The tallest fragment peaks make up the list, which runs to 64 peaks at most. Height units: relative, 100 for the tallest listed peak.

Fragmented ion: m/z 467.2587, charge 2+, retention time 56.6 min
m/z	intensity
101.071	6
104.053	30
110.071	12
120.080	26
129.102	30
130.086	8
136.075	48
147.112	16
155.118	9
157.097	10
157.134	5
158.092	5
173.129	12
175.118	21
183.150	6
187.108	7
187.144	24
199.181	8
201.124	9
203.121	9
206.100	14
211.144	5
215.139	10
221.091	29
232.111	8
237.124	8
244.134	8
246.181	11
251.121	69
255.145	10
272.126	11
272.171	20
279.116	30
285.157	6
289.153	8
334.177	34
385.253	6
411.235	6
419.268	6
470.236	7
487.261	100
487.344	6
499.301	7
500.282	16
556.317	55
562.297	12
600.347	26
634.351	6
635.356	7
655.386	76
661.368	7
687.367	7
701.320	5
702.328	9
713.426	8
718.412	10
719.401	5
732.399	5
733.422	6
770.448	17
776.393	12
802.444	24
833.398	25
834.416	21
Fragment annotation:
- 101.071: Imm-Q
- 136.075: Imm-Y
- 158.092: y1-NH3
- 175.118: y1
- 221.091: b2
- 244.134: y4^2
- 334.177: b3
- 470.236: y4-NH3
- 487.261: y4
- 600.347: y5
- 713.426: y6
- 770.448: y7
Sequences that fit: {"YGLLPSQR": "firm, 98%"}
Modifications: none
Monoisotopic mass: 932.5080 Da
Matched intensity: 29%
Cleavages seen: 5 of 7
Order not shown by the fragments: P5-Q7

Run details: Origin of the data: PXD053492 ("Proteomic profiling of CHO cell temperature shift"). The sample was prepared from Cricetulus griseus. Sample conditions: strain: CHO-K1 (monoclonal antibody producing); material: cells; medium: SFM-II; treatment: temperature shift to 31 °C. Enzymatic digestion was performed using trypsin. Spectra were recorded on Orbitrap Eclipse using HCD fragmentation.